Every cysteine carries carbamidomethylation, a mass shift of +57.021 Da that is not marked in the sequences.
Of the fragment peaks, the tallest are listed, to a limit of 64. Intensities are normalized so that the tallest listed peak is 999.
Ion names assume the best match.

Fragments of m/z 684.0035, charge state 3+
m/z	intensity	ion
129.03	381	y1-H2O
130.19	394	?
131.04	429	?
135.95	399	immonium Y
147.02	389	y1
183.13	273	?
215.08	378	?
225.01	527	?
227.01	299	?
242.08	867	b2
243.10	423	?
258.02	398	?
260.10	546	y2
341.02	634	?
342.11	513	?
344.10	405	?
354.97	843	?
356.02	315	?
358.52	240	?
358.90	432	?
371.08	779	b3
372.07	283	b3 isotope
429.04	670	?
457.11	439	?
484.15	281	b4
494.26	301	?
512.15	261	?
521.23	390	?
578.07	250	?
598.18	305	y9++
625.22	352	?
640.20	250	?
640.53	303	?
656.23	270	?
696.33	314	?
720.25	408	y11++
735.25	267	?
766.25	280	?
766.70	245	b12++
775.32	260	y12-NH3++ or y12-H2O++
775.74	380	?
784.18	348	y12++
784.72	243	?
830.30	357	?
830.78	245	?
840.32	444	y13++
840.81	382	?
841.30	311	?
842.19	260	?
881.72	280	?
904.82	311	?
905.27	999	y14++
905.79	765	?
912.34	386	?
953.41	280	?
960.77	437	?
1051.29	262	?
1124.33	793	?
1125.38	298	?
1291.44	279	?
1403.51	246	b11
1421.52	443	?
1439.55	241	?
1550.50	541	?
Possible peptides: {"IQELQEDVERYEEELK": 0.99}
PTMs: none | Formula: C88H140N22O34 | Calculated monoisotopic mass: 2048.9902 Da | Mass error: -0.8 ppm | Explained intensity: 28% | Backbone bonds with an ion: 9 of 15 | Protein: Lipopolysaccharide assembly protein A domain-containing protein (Tery_1146, Q116R6) | Taxon: Trichodesmium erythraeum | Observed mass: 2048.989 Da

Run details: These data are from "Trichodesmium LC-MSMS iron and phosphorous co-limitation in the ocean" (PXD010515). The origin of the sample is Trichodesmium erythraeum IMS101. Recorded for this sample: strain: IMS101. Peptides were produced with trypsin as the protease. Acquisition instrument: Orbitrap Fusion. Fragments were measured at unit resolution, so match them within 0.5 m/z.